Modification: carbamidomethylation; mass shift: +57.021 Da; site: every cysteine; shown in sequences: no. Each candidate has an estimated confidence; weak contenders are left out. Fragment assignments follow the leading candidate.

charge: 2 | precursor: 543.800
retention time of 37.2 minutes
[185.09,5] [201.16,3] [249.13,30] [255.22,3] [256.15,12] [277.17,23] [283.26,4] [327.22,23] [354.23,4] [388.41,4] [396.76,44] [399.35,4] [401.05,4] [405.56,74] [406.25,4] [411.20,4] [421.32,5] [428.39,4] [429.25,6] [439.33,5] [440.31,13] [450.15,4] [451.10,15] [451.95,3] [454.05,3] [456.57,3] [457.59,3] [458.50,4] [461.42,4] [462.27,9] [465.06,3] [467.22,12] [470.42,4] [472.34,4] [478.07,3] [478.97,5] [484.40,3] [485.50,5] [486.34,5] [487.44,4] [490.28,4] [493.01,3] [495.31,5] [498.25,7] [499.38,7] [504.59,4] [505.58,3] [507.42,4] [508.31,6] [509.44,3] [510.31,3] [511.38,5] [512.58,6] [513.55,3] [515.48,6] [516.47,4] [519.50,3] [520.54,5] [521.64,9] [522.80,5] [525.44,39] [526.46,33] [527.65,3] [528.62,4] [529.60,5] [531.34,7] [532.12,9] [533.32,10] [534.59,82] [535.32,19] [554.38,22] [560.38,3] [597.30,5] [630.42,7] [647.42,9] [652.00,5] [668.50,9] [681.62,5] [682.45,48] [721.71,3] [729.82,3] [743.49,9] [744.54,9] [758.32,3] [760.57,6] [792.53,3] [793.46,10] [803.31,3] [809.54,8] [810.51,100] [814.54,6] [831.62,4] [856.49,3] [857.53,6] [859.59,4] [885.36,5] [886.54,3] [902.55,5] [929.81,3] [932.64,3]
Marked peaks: 185.09 = y1, 249.13 = a2, 256.15 = y2, 277.17 = b2, 327.22 = y3, 405.56 = y7^2, 440.31 = y4, 462.27 = y8^2, 533.32 = b4, 534.59 = parent-H2O^2, 554.38 = y5, 630.42 = b5-NH3, 647.42 = b5, 682.45 = y6, 743.49 = b6-NH3, 793.46 = y7-NH3, 810.51 = y7, 814.54 = b7-NH3, 902.55 = b8
Proposed sequence: YIQQNLAAR(+10) (confidence 99%)
Modified residues: a heavy SILAC label on R9 | Formula: C41[13C]6H77N11[15N]4O14 | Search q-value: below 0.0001 | Taxon: Staphylococcus aureus | Residues whose order the peaks leave open: none

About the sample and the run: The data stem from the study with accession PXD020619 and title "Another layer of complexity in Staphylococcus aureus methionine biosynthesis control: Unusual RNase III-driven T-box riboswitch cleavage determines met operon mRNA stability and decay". This sample is of Staphylococcus aureus subsp. aureus str. Newman origin. The protease here was trypsin. Which fragmentation method? CID. Fragments were measured at unit resolution, so match them within 0.5 m/z.